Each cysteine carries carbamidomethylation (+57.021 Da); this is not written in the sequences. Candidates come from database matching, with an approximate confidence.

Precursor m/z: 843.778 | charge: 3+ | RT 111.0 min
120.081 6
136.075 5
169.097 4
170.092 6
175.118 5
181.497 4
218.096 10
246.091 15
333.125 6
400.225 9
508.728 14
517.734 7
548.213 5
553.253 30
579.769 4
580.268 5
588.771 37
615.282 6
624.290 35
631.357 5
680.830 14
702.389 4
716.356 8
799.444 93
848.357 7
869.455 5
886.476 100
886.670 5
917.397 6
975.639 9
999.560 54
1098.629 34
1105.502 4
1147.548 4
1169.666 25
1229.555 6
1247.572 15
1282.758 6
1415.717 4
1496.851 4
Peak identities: 169.10: int(PA), 175.12: y1, 218.10: a2, 246.09: b2, 333.13: b3, 400.23: y8 2+, 548.21: b5, 631.36: y6, 702.39: y7, 799.44: y8, 848.36: b8, 869.46: y9-NH3, 886.48: y9, 999.56: y10, 1098.63: y11, 1105.50: b11, 1169.67: y12, 1229.56: b13-H2O, 1247.57: b13, 1282.76: y13
Potential peptides:
- NMSSQTAQSVAAALAVLSPANATLGR (confidence 0.99)
PTMs: none; Formula: C105H181N33O37S; Explained intensity: 66%; Bond coverage: 14 of 25; From protein: RNA helicase (TGME49_221660, S8GJH3); Neutral mass: 2528.312 Da

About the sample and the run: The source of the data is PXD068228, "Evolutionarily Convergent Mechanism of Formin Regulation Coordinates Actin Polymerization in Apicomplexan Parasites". Derived from Toxoplasma gondii ME49. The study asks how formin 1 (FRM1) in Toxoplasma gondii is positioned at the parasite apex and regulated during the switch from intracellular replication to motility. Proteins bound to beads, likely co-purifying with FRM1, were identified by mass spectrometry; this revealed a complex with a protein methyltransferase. Sample conditions: strain: ME49; extract: in-gel tryptic digest. The proteins had been digested by trypsin. Instrument: Orbitrap Eclipse.